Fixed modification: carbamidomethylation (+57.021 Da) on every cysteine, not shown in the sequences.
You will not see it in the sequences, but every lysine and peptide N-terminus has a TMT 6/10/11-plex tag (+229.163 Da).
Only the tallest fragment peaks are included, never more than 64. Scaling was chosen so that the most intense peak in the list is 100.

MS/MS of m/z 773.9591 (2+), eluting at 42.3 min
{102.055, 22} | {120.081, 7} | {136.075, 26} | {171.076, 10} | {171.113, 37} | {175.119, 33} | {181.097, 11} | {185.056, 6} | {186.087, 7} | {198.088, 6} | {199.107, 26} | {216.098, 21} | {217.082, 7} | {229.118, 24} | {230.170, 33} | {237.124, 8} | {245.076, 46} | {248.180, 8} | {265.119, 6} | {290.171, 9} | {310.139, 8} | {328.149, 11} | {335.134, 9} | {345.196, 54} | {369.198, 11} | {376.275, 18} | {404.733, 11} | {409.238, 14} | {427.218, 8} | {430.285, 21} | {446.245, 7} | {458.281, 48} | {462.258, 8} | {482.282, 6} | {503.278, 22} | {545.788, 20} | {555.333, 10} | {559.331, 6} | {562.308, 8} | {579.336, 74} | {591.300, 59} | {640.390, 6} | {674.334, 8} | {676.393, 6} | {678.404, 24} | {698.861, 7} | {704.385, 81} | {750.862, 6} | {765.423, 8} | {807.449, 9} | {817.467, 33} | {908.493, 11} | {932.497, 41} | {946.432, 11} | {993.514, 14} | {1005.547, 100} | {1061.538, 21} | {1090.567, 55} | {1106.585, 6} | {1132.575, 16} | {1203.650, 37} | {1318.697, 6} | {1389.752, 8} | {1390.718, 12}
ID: SELIQELEK (0.90)
Elemental formula: C63[13C]8H121N13[15N]2O22
Theoretical neutral mass: 1545.9020 Da
Intensity explained: 7%
Bonds covered: 3 of 8
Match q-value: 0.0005
Residues whose order the peaks leave open: S1-E2, I4-E8
Peak identities:
- immonium E, 102.055
- whole tag, 230.170
- y1, 376.275
- b2, 446.245
- b3, 559.331
Looks chimeric with: DLPPGPYTFGVR, charge 2, m/z 774.43; its peaks: y1 175.119, b2 458.281, b3 555.333, y9 993.514, y10 1090.567, y11 1203.650

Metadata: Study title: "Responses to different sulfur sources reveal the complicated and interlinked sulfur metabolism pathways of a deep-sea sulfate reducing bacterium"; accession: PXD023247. Source species: Oceanidesulfovibrio marinus. Proteolytic enzyme: trypsin. The mass spectrometer used was Q Exactive Plus, with HCD as the fragmentation method.